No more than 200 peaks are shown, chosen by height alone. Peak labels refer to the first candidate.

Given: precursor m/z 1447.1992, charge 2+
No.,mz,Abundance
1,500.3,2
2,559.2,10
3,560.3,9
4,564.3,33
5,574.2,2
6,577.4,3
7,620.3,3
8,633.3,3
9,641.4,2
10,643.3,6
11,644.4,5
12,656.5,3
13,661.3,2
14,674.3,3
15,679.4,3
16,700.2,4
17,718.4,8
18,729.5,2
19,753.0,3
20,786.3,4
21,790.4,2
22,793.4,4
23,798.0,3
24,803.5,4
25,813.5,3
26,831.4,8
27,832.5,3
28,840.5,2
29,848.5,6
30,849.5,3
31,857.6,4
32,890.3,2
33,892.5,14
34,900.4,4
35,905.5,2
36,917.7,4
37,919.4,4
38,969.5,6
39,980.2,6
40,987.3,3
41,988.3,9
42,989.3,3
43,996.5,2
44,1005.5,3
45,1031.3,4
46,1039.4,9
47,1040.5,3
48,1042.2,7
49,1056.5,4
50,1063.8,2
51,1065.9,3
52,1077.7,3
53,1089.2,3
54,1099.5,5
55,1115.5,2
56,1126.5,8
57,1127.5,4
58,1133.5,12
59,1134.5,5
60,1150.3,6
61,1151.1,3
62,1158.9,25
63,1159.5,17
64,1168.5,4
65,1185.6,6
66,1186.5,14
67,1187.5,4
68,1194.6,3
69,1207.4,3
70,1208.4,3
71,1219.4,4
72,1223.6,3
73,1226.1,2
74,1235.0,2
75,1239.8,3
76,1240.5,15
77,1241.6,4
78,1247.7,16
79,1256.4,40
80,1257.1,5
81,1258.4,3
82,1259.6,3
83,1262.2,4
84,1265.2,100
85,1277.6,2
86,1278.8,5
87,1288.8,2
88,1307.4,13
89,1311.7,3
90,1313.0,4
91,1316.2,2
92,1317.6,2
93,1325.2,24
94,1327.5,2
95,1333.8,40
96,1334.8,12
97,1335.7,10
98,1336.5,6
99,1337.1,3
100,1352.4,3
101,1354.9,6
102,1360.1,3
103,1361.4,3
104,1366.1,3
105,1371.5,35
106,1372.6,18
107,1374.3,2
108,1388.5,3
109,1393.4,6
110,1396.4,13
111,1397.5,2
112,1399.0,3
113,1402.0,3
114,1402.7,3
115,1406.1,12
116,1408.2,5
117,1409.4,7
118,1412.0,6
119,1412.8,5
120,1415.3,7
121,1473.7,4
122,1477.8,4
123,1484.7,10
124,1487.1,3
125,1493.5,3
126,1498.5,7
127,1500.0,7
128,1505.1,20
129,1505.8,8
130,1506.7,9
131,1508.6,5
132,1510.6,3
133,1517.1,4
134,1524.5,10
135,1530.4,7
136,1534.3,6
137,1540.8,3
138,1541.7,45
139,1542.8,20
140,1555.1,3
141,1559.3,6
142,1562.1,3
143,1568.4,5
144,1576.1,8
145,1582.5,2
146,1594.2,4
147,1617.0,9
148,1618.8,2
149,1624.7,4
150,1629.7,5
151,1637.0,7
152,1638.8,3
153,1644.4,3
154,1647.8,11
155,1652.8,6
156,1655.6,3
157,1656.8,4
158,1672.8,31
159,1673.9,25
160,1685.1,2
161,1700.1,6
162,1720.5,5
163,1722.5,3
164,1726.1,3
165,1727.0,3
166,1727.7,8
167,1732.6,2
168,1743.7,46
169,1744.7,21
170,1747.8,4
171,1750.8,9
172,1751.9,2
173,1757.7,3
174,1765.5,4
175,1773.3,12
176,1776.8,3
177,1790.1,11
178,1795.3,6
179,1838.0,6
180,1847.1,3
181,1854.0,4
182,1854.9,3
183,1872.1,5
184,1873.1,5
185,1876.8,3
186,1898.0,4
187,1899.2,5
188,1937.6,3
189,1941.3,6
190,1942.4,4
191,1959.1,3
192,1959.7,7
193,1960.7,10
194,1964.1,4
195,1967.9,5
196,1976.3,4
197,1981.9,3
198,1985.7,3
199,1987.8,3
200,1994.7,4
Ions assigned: 564.3 is y4, 679.4 is y5 +D, 793.4 is y6 +N, 892.5 is y7 +V, 1039.4 is y8 +F, 1126.5 is y9 +S, 1240.5 is y10 +N, 1371.5 is y11 +M, 1484.7 is y12 +I, 1541.7 is y13 +G, 1672.8 is y14 +M, 1743.7 is y15 +A, 1158.9 is y21++, 1265.2 is y23++ +PD, 1333.8 is y24++ +H, 559.2 is b5-H2O, 1005.5 is b10-NH3, 1133.5 is b11-NH3, 1505.8 is b15-NH3, 1750.8 is b17-NH3, 1040.5 is y8 isotope, 1127.5 is y9 isotope, 1134.5 is b11-NH3 isotope, 1241.6 is y10 isotope, 1372.6 is y11 isotope, 1506.7 is b15-NH3 isotope, 1542.8 is y13 isotope, 1673.9 is y14 isotope, 1744.7 is y15 isotope, 1751.9 is b17-NH3 isotope
Assignment: QVHPDTGISSKAMGIMNSFVNDIFER [very high]
Formula: C125H197N35O40S2; Theoretical neutral mass: 2892.3898 Da; Explained intensity: 40%; Backbone bonds with an ion: 15 of 25; Measured neutral mass: 2892.384 Da

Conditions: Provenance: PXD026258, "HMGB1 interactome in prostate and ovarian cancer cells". This sample is of Homo sapiens origin. Conditions of this sample: material: cancer cells. Cleavage enzyme: trypsin. Fragmentation: CID; instrument: LTQ Orbitrap Velos. Expect fragment mass errors of up to 0.5 m/z.